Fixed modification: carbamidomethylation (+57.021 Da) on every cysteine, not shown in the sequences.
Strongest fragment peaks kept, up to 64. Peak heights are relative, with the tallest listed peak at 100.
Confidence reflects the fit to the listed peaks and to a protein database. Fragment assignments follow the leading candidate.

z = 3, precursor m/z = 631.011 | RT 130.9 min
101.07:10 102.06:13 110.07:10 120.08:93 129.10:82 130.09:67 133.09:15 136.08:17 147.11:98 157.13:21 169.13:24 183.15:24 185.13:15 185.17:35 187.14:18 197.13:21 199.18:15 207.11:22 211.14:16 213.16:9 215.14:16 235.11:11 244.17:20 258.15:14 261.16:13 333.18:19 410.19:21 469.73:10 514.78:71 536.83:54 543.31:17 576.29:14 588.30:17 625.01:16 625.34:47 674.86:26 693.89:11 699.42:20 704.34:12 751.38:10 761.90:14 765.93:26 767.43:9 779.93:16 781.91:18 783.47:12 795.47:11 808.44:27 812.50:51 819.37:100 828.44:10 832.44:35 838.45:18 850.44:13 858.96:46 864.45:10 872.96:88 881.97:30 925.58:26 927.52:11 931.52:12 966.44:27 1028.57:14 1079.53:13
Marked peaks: [(101.07, "immonium Q"), (102.06, "immonium E"), (120.08, "immonium F"), (129.10, "y1-H2O"), (130.09, "y1-NH3"), (147.11, "y1"), (183.15, "int PI-CO"), (211.14, "int PI"), (258.15, "y2-H2O"), (333.18, "y3"), (410.19, "b7++"), (536.83, "y9++"), (543.31, "y5"), (576.29, "b5"), (588.30, "b10-NH3++"), (625.01, "precursor-H2O+++"), (625.34, "precursor-NH3+++"), (674.86, "b11++"), (693.89, "y12++"), (699.42, "y6"), (704.34, "b6"), (767.43, "y13++"), (779.93, "b13++"), (795.47, "y7-NH3"), (808.44, "b14++"), (812.50, "y7"), (819.37, "b7"), (864.45, "b15-NH3++"), (872.96, "b15++"), (925.58, "y8"), (966.44, "b8"), (1079.53, "b9")]
Leading candidate: NSRFAQDFLIRPIGEK [0.99]
PTMs: none
Formula: C85H135N25O24
Organism: Homo sapiens
Measured neutral mass: 1890.011 Da

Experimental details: Sample from Homo sapiens. Sample details: method: Q Exactive, LC-MS/MS. Enzyme used for proteolysis: trypsin. Tandem mass spectra were obtained by HCD.